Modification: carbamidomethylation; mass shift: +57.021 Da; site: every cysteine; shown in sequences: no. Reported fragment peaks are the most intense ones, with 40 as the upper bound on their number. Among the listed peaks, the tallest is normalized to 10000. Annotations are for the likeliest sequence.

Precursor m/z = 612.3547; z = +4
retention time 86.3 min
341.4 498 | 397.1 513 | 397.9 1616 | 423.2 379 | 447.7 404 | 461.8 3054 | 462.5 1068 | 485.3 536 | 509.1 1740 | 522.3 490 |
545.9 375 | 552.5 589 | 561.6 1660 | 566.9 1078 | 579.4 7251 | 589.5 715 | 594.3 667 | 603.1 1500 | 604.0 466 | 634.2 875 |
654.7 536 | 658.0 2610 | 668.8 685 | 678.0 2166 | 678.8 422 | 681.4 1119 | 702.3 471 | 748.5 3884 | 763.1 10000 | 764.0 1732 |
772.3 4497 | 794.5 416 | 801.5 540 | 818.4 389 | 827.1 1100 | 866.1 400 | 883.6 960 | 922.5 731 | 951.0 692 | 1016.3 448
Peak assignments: 658.0: y13++; 763.1: y15++ +PL; 509.1: y15+++; 827.1: y16++ +Q; 883.6: y17++ +L; 485.3: b4; 681.4: b6 +PV; 341.4: b6++; 794.5: b7 +L; 397.9: b7++; 922.5: b8 +Q; 461.8: b8++; 566.9: b10++ +PL
Top candidate: SRLQPVLQPLPSPGVGGKRDVVF
Conf.: 90%
Close rivals: none
PTMs: none; Calculated monoisotopic mass: 2445.3856 Da; Precursor error: +1.7 ppm; Matched intensity: 43%; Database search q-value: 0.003; Observed mass: 2445.390 Da

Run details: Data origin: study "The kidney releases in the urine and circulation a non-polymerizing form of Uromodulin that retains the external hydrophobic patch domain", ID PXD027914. Derived from Homo sapiens. Experimental condition: method: Orbitrap Fusion Lumos, chymotrypsin digest, CID. Protease for the digest: chymotrypsin. Fragmentation method: CID. Fragments were measured at unit resolution, so match them within 0.5 m/z.